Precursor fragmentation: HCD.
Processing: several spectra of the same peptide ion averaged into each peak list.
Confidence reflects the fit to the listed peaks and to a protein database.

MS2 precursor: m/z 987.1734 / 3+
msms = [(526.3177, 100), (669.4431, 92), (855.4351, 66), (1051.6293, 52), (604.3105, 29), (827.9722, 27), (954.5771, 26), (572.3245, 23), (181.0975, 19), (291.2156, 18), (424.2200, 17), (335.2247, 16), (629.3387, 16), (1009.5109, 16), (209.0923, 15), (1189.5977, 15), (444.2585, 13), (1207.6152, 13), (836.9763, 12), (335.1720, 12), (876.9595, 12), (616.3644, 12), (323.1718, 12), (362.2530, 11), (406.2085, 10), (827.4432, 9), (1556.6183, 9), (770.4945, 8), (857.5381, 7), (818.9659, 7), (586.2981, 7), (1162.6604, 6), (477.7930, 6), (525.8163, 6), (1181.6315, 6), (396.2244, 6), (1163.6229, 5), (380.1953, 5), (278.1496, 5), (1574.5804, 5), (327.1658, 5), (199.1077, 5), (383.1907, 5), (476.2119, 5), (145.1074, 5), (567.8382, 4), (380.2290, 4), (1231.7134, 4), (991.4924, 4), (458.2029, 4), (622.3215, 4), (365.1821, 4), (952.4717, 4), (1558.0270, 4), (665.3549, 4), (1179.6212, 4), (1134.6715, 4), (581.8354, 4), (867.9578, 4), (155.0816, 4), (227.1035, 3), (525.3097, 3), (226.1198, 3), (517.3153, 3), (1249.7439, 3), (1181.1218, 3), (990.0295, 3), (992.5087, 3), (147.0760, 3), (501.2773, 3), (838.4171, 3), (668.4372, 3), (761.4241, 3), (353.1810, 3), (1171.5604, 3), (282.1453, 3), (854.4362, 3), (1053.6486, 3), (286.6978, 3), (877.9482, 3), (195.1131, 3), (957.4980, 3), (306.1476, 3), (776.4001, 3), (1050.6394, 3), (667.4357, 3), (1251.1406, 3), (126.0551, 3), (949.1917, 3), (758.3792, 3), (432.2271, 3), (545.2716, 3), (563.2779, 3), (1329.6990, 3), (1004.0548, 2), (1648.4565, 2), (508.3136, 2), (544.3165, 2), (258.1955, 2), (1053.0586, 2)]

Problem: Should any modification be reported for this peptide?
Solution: Yes. What should be reported: an iTRAQ 4-plex tag on the N-terminus, phosphorylation on T17 and an iTRAQ 4-plex tag on K26.

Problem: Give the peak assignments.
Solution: whole tag at 145.1074, int(GP) at 155.0816, int(PT-H2O) at 181.0975, int(PP) at 195.1131, int(PT) at 199.1077, int(PE-H2O) at 209.0923, int(PQ) at 226.1198, int(PE) at 227.1035, b1+ at 258.1955, int(PPS) at 282.1453, y4++ at 286.6978, y1+ at 291.2156, int(PPQ) at 323.1718, int(PQT) at 327.1658, y5++ at 335.2247, int(PGPT) at 353.1810, y2+ at 362.2530, int(PPST) at 383.1907, int(TPPQ) at 424.2200, b3+ at 444.2585, y8++ at 477.7930, y9-H2O++ at 517.3153, y9++ at 526.3177, a4+ at 544.3165, y10-H3PO4++ at 567.8382, b4+ at 572.3245, y11-H3PO4++ at 616.3644, int(PTPPQT) at 622.3215, b5+ at 629.3387, y11++ at 665.3549, y5+ at 669.4431, y6+ at 770.4945, a7+ at 827.4432, y15-H3PO4++ at 827.9722, b7-NH3+ at 838.4171, b7+ at 855.4351, y15-H2O++ at 867.9578, y15++ at 876.9595, y8+ at 954.5771, b9-H2O+ at 991.4924, b9-H2O+ isotope at 992.5087, y19-H3PO4++ at 1004.0548, b9+ at 1009.5109, y9+ at 1051.6293, y19++ at 1053.0586, y10-H3PO4+ at 1134.6715, a11+ at 1179.6212, b11-H2O+ at 1189.5977, b11+ at 1207.6152, y11-H3PO4+ at 1231.7134, y11+ at 1329.6990

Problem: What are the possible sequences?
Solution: [+144.1021]-LGEQGPEPGPTPPQTPT[+79.9663]PPSTPPLAK[+144.1021] - high

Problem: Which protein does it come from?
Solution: Rho GTPase-activating protein 17 (Arhgap17, Q3UIA2), residues 720 to 745.

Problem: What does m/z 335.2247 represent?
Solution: m/z 335.2247, ion y5++, the last 5 residues (PPLAK), charge 2+.

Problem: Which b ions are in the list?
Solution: b1, b3, b4, b5, b7, b9 and b11.